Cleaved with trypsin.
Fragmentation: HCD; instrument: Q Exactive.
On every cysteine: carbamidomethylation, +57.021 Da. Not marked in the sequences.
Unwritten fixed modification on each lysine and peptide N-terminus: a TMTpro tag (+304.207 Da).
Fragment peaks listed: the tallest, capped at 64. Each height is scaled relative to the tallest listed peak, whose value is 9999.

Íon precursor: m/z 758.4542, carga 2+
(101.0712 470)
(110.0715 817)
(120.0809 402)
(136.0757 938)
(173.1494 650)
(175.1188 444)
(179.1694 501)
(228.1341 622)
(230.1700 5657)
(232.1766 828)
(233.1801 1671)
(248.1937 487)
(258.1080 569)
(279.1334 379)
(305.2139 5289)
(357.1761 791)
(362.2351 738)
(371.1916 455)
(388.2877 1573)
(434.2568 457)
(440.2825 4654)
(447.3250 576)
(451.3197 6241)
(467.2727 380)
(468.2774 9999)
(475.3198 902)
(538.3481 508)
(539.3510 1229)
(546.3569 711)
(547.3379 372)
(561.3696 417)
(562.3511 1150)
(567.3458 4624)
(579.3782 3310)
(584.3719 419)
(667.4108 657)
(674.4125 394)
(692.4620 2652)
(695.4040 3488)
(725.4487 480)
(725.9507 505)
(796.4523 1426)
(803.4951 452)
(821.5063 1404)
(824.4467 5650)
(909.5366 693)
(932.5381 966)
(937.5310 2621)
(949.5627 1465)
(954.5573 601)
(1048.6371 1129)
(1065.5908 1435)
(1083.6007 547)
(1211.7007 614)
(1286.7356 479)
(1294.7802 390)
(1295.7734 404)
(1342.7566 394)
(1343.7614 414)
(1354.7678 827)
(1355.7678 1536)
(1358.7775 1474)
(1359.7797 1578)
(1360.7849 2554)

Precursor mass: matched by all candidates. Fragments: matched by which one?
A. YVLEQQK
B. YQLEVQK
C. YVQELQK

YVQELQK, choice C. Matched b and y fragment ions: 8 for A, 6 for B and 12 for C.

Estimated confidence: 0.99
Interpreted peaks:
468.2774: b1+
451.3197: y1+
824.4467: b4+
305.2139: whole tag
440.2825: a1+
567.3458: b2+
695.4040: b3+
579.3782: y2+
692.4620: y3+
937.5310: b5+
949.5627: y5+
1065.5908: b6+
796.4523: a4+
821.5063: y4+
539.3510: a2+
562.3511: y2-NH3+
1048.6371: y6+
932.5381: y5-NH3+
136.0757: imm(Y)
357.1761: internal VQE
909.5366: a5+
667.4108: a3+
228.1341: internal VQ
258.1080: internal QE
101.0712: imm(Q)
371.1916: internal QEL
803.4951: y4-H2O+
561.3696: y2-H2O+